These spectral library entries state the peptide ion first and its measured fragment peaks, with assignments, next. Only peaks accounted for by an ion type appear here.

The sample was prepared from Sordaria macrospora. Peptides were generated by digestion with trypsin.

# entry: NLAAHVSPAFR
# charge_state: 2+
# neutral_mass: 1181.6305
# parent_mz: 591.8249
       M/Z  Rel. Int.        Ion
    86.097         20   imm(L/I)
   110.072         23     imm(H)
   175.119         15         y1
   200.140         61         a2
   209.103         12    int(AH)
   209.139          5 int(HV-CO)
   228.134         63         b2
   237.134         10    int(HV)
   280.140         11   int(AAH)
   282.145          9     b3-NH3
   299.172         45         b3
   308.172          6   int(AHV)
   370.208          9         b4
   407.222         47       y7²⁺
   442.740         14       y8²⁺
   478.260         27       y9²⁺
   479.272         13         a5
   490.280         22         y4
   507.268         24         b5
   534.802          7      y10²⁺
   560.287          5     y5-NH3
   577.311         98         y5
   578.339          8         a6
   583.309         15    p-NH3²⁺
   606.335         14         b6
   676.379        100         y6
   693.375          5         b7
   813.438         97         y7
   884.474         74         y8
   955.511         63         y9
$$$$
Reliability: secure, 99%

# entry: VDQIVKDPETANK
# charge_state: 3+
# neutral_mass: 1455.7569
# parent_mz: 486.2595
       M/Z  Rel. Int.        Ion
   129.102         58     y1-H2O
   147.113         10         y1
   187.108         22         a2
   215.102         22         b2
   228.170          7    int(VK)
   244.092         39    int(DQ)
   244.129         10     y2-NH3
   261.156         15         y2
   332.192          8         y3
   343.160         19         b3
   357.176         15   int(DQI)
   433.240         28         y4
   451.732         16       y8²⁺
   456.248          6         b4
   613.327         10  y11-NH3²⁺
   621.839          7      y11²⁺
   641.324          6     y6-H2O
   642.305          7     y6-NH3
   659.336        100         y6
   774.363         37         y7
   902.460         31         y8
  1001.526         46         y9
  1114.611         19        y10
  1357.692         45        y12
$$$$
Reliability: secure, 99%

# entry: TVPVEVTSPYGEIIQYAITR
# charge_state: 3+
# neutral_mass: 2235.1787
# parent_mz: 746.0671
       M/Z  Rel. Int.        Ion
   169.133         11 int(VP-CO)
   173.128         44         a2
   175.119         10         y1
   187.071          9    int(GE)
   197.128         13    int(VP)
   201.123         17         b2
   233.128          7 int(PY-CO)
   242.151          9    int(IQ)
   259.141          4     y2-NH3
   261.124          4    int(PY)
   276.165         17         y2
   326.170         30   int(PVE)
   389.250         21         y3
   397.243          5         b4
   425.239         19  int(VPVE)
   447.188         11  int(PYGE)
   460.287         30         y4
   508.274          7     b5-H2O
   526.288         11         b5
   560.271          5 int(PYGEI)
   613.315         17 int(PVEVTS)
   623.350         75         y5
   733.391          4     y6-H2O
   734.386         10     y6-NH3
   751.409        100         y6
   864.494         92         y7
   977.587         12         y8
  1163.647         24        y10
  1423.754         19        y12
$$$$
Reliability: secure, 99%

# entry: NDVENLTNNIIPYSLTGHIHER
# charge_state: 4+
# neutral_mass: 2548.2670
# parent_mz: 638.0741
       M/Z  Rel. Int.        Ion
   200.139          5 int(NL-CO)
   202.081          5         a2
   212.067          2     b2-H2O
   228.135          3    int(NL)
   229.093          4    int(NN)
   230.076         12         b2
   233.128         16 int(PY-CO)
   261.123          8    int(PY)
   304.161          3         y2
   329.144         11         b3
   330.142          7   int(TNN)
   342.178          3   int(NNI)
   348.153          9   int(PYS)
   441.220          9         y3
   443.225          6  int(NLTN)
   554.302          6         y4
   685.317         10         b6
   691.362          6         y5
   748.382         22         y6
   769.328          2     b7-NH3
   786.373          3         b7
   849.435         15         y7
   850.427          9        p³⁺
   962.505          7         y8
   997.413         12     b9-NH3
  1014.448         20         b9
  1049.547         33         y9
  1110.492          3    b10-NH3
  1127.525          9        b10
  1212.602         21        y10
  1309.656        100        y11
  1422.738         22        y12
$$$$
Reliability: secure, 99%